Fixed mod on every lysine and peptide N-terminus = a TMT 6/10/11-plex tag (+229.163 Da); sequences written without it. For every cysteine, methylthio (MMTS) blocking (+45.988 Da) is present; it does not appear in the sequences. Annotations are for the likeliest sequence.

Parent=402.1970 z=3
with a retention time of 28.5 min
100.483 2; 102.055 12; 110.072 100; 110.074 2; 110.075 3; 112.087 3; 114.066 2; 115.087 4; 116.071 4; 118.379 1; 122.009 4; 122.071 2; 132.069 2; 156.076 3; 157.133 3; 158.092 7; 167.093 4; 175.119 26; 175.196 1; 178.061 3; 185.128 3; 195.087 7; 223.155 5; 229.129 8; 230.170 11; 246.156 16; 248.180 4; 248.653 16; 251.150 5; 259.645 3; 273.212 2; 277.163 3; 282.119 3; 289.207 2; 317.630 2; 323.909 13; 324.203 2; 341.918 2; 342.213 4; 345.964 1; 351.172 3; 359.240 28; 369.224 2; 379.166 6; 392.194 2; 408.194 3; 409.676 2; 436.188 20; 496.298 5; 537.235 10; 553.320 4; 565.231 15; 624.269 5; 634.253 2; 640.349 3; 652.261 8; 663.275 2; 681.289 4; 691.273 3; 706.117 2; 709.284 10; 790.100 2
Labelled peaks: 175.119 y1; 246.156 y2; 359.240 y3; 496.298 y4; 248.653 y4++; 553.320 y5; 277.163 y5++; 640.349 y6; 379.166 b1; 436.188 b2; 565.231 b3; 652.261 b4; 709.284 b5; 158.092 y1-NH3; 229.129 y2-NH3; 342.213 y3-NH3; 634.253 b4-H2O; 691.273 b5-H2O; 351.172 a1; 408.194 a2; 537.235 a3; 624.269 a4; 681.289 a5; 157.133 internal LA-CO; 167.093 internal GH-CO; 185.128 internal LA; 195.087 internal GH; 223.155 internal HL-CO; 251.150 internal HL; 282.119 internal SGH; 102.055 imm. E; 110.072 imm. H; 112.087 imm. R-NH3; 230.170 cleaved tag
Likeliest peptide: CGESGHLAR
Estimated probability: 0.99
Calculated monoisotopic mass: 1203.5692 Da
Explained intensity: 83%
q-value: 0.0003

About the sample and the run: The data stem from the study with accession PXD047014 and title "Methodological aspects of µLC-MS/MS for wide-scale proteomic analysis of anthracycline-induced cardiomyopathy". Organism: Oryctolagus cuniculus. Conditions of this sample: strain: New Zealand White; material: left ventricular myocardium; tmt channels: daunorubicin-treated and saline control, 3 animals each. The peptides result from digestion with trypsin. The fragmentation method was HCD, and the measurements were made on Q Exactive.